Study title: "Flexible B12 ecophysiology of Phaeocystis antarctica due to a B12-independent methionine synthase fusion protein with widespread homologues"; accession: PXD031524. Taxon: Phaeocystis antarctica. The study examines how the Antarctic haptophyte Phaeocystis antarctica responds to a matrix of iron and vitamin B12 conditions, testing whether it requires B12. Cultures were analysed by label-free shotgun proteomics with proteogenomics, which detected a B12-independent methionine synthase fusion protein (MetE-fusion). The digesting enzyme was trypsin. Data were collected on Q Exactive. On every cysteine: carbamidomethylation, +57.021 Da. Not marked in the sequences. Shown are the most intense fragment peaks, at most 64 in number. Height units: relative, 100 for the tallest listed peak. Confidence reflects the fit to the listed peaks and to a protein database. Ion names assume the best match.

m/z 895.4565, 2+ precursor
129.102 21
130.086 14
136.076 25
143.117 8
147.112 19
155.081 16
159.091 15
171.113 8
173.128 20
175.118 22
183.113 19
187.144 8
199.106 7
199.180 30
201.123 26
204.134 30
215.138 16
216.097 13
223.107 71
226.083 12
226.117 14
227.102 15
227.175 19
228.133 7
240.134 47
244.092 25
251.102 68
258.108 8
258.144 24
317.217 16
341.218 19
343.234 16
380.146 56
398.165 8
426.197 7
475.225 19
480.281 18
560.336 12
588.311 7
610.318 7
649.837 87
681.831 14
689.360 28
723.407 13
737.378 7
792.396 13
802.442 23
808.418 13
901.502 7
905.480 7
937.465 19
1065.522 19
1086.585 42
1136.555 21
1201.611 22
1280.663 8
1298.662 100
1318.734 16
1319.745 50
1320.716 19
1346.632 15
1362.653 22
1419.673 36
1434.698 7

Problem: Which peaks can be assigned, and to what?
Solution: y1 +K at 147.112 | y2 +G at 204.134 | y3 +L at 317.217 | y4 +Y at 480.281 | y6 +QE at 737.378 | y7 +A at 808.418 | y8 +E at 937.465 | y9 +Q at 1065.522 | y10 +A at 1136.555 | y12 +PE at 1362.653 | y12 2+ at 681.831 | y13 +G at 1419.673 | b2 +VT at 201.123 | b3 +G at 258.144 | y1-H2O at 129.102 | y1-NH3 at 130.086 | b2-H2O at 183.113 | b3-H2O at 240.134 | a2 at 173.128 | internal GLG at 228.133 | internal PEAQ at 426.197 | Y immonium at 136.076

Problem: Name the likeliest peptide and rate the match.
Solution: VTGLGPEAQEAQEYLGK (99%)

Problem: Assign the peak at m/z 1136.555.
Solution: You are looking at y10 at m/z 1136.555, which corresponds to the last 10 residues (AQEAQEYLGK), charge 1+.

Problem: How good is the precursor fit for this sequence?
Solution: The theoretical m/z is 895.4520, which gives an error of +5.1 ppm.